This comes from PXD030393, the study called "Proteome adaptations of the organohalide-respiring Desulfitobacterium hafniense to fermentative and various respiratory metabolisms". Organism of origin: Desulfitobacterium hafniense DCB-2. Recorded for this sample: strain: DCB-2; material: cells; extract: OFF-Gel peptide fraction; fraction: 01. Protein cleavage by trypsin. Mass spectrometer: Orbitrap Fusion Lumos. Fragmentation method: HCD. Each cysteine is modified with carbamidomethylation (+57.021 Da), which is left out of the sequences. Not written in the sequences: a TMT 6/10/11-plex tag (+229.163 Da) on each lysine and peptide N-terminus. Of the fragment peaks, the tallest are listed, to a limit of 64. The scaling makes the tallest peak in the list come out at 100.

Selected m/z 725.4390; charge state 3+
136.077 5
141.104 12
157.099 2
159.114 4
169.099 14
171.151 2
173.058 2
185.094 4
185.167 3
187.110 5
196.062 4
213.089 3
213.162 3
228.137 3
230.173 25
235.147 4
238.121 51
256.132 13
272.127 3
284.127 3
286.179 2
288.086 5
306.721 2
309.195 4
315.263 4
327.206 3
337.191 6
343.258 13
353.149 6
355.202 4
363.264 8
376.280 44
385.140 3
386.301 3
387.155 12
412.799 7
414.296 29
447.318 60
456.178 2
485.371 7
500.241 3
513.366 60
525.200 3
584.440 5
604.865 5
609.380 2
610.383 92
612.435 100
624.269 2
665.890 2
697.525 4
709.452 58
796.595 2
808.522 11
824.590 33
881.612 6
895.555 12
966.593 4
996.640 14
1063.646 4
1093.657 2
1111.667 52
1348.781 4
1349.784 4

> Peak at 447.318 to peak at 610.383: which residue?
The residue mass of tyrosine (Y) is 163.063, which matches the gap of 163.065.

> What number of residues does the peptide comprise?
A total of 17 residues.

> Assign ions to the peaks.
[(376.280, "y1"), (447.318, "y2"), (610.383, "y3"), (709.452, "y4"), (808.522, "y5"), (895.555, "y6"), (966.593, "y7"), (1063.646, "y8"), (343.258, "b1"), (414.296, "b2"), (513.366, "b3"), (612.435, "b4"), (824.590, "b6"), (881.612, "b7"), (996.640, "b8"), (1111.667, "b9"), (1093.657, "b9-H2O"), (1348.781, "b12-H2O"), (315.263, "a1"), (386.301, "a2"), (485.371, "a3"), (584.440, "a4"), (796.595, "a6"), (141.104, "int. PA-CO"), (157.099, "int. VG"), (159.114, "int. SV-CO"), (169.099, "int. PA"), (173.058, "int. GD"), (185.094, "int. DP-CO"), (185.167, "int. VL-CO"), (187.110, "int. SV"), (213.089, "int. DP"), (213.162, "int. VL"), (238.121, "int. PAS-H2O"), (256.132, "int. PAS"), (272.127, "int. VGD"), (284.127, "int. DPA"), (286.179, "int. SVV"), (288.086, "int. GDD"), (355.202, "int. PASV"), (385.140, "int. GDDP"), (387.155, "int. VGDD"), (136.077, "immonium Y"), (230.173, "intact tag"), (1349.784, "b12-H2O isotope")]

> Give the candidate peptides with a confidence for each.
LAVVLVGDDPASVVYAK
Reliability: 99%

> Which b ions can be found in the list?
b1, b2, b3, b4, b6, b7, b8 and b9.